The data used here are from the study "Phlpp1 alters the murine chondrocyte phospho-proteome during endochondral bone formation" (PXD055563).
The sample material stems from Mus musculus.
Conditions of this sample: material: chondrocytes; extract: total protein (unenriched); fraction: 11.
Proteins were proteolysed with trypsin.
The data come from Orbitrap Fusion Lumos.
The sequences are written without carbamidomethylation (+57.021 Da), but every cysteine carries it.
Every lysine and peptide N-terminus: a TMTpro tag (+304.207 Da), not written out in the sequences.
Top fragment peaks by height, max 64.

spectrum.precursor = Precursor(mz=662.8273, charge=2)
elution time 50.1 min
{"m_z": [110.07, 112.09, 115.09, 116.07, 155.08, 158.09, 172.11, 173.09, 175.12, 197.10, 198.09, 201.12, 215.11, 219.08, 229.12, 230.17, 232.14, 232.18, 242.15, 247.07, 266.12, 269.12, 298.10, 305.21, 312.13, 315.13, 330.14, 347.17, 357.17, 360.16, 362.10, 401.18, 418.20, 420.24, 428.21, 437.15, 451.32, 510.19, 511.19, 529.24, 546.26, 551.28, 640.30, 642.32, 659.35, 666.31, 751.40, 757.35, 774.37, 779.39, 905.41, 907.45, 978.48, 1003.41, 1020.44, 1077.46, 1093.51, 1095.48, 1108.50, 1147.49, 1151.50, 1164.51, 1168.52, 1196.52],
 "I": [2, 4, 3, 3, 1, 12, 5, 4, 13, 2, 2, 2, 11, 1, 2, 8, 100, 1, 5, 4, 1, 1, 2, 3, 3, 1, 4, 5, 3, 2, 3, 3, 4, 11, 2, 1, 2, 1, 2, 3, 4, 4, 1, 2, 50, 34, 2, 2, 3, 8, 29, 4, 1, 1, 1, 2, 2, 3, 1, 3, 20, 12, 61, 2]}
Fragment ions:
* 112.09 = immonium R-17
* 158.09 = y1-17
* 175.12 = y1
* 201.12 = int. DL-28
* 215.11 = y2-17
* 219.08 = int. MD-28
* 229.12 = int. DL
* 232.14 = y2
* 242.15 = int. LQ
* 247.07 = int. MD
* 305.21 = intact tag
* 315.13 = int. QAD
* 330.14 = y3-17
* 347.17 = y3
* 357.17 = int. DLQ
* 360.16 = int. MDL
* 401.18 = y4-17
* 418.20 = y4
* 420.24 = b1
* 428.21 = int. DLQA
* 529.24 = y5-17
* 546.26 = y5
* 551.28 = b2
* 642.32 = y6-17
* 659.35 = y6
* 666.31 = b3
* 751.40 = a4
* 757.35 = y7-17
* 774.37 = y7
* 779.39 = b4
* 905.41 = y8
* 907.45 = b5
* 978.48 = b6
* 1093.51 = b7
Likeliest peptide: DMDLQADGR, 99%
Precursor mass error: -1.0 ppm
Explained intensity: 69%
Bond coverage: 8 of 8
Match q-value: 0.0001
Residues the ladder does not order: none